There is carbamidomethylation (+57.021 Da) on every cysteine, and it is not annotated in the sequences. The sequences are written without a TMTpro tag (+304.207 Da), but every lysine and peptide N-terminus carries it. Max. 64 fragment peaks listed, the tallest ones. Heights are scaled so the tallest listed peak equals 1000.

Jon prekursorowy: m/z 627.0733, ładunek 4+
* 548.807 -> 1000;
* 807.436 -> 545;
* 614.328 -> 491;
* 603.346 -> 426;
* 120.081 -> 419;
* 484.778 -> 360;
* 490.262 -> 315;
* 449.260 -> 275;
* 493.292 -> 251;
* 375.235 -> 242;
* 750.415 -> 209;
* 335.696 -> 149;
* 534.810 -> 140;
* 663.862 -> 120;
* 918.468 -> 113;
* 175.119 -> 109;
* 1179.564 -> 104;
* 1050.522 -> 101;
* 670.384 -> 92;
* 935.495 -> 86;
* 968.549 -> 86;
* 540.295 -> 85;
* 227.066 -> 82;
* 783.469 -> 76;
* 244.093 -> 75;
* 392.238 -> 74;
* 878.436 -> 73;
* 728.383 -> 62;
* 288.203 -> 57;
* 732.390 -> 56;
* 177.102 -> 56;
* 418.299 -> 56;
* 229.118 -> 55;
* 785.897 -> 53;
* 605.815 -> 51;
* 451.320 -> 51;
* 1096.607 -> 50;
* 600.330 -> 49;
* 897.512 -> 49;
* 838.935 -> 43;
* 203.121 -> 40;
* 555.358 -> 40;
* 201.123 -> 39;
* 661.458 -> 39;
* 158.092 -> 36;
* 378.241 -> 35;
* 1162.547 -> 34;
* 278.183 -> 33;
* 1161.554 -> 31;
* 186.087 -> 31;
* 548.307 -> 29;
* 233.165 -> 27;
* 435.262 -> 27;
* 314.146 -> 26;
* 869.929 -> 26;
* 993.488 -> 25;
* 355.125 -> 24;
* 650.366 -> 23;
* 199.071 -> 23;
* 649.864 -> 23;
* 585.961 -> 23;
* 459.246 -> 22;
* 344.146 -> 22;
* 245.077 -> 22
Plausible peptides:
1. LHDINAQMVEDQGFLDSLR	near certain
PTMs: only the fixed ones
Elemental formula: C102[13C]7H174N28[15N]2O35S
Bond coverage: 18 of 18
Source protein: AP-2 complex subunit beta (Ap2b1, Q9DBG3)
Residues: 148-166
Taxon: Mus musculus
Precursor neutral mass: 2504.264 Da
Order taken from the database: none
Labelled peaks: 120.081 = F immonium, 158.092 = y_1-NH3, 175.119 = y_1, 186.087 = internal NA, 201.123 = internal SL, 227.066 = internal ED-H2O, 229.118 = internal DI, 244.093 = internal DQ, 245.077 = internal ED, 278.183 = b_2²⁺, 288.203 = y_2, 314.146 = internal NAQ, 335.696 = b_3²⁺, 344.146 = internal VED, 375.235 = y_3, 392.238 = b_4²⁺, 418.299 = b_1, 449.260 = b_5²⁺, 459.246 = y_8-H2O²⁺, 484.778 = b_6²⁺, 490.262 = y_4, 540.295 = b_7-NH3²⁺, 548.807 = b_7²⁺, 555.358 = b_2, 603.346 = y_5, 605.815 = b_8-NH3²⁺, 614.328 = b_8²⁺, 663.862 = b_9²⁺, 670.384 = b_3, 728.383 = b_10²⁺, 750.415 = y_6, 783.469 = b_4, 785.897 = b_11²⁺, 807.436 = y_7, 869.929 = b_13-NH3²⁺, 878.436 = b_13²⁺, 897.512 = b_5, 935.495 = y_8, 968.549 = b_6, 1050.522 = y_9, 1096.607 = b_7, 1161.554 = y_10-H2O, 1162.547 = y_10-NH3, 1179.564 = y_10

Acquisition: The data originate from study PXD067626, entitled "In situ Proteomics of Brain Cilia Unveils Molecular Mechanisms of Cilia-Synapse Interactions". Species of origin: Mus musculus. Sample conditions: extract: streptavidin-enriched biotinylated proteins; fraction: fraction 5. Protease used: trypsin. Frag. method: HCD.